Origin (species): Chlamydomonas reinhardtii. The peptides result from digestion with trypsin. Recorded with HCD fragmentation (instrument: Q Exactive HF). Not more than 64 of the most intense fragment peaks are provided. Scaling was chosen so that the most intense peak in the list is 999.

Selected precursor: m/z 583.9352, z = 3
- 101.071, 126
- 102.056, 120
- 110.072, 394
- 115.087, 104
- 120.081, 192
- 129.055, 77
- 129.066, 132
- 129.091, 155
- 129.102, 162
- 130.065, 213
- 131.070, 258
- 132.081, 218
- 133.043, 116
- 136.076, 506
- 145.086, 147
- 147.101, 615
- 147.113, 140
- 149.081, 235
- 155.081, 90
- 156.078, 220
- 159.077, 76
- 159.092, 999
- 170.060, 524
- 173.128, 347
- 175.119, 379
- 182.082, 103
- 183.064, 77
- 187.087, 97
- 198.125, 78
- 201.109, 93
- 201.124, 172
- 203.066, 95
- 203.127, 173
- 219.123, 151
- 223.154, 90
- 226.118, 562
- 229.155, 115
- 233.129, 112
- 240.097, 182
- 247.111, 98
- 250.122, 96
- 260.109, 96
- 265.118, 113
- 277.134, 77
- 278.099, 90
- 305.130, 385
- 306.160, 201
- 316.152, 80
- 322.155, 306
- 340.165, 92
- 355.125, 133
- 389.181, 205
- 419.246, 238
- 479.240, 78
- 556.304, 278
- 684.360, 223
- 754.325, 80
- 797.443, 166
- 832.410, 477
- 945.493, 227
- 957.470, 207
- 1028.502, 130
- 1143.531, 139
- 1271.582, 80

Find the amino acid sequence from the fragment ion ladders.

Precursor (3+) at m/z 583.9352: neutral mass 1748.784 Da.

y series | from C-terminus | start H2O + H+ (19.018):
y1 175.119: +156.101 = R
y2 306.160: +131.041 = M
y3 419.246: +113.086 = L/I
y4 556.304: +137.058 = H
y5 684.360: +128.056 = Q
y6 797.443: +113.083 = L/I
y7 957.470: +160.027 = C(+57.02)
y8 1028.502: +71.032 = A
y9 1143.531: +115.029 = D
y10 1271.582: +128.051 = Q
How far from the last y ion to MH+? 478.21 = a stretch of undetermined residues

So far the sequence reads [gap 478.21]QDAC[Carbamidomethyl]LQHLMR, with masses in place of the unread parts. L = Leu or Ile.

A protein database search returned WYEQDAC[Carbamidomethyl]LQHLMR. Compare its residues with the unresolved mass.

478.21 = WYE (calculated 478.185)
Total: 1748.776 Da calculated, 1748.784 Da from the precursor.

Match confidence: 99%
Annotation: [(101.071, "imm(Q)"), (102.056, "imm(E)"), (110.072, "imm(H)"), (133.043, "imm(C(cam))"), (136.076, "imm(Y)"), (159.092, "imm(W)"), (175.119, "y1+"), (306.160, "y2+"), (322.155, "a2+"), (419.246, "y3+"), (479.240, "y7++"), (556.304, "y4+"), (684.360, "y5+"), (797.443, "y6+"), (957.470, "y7+"), (1028.502, "y8+"), (1143.531, "y9+"), (1271.582, "y10+")]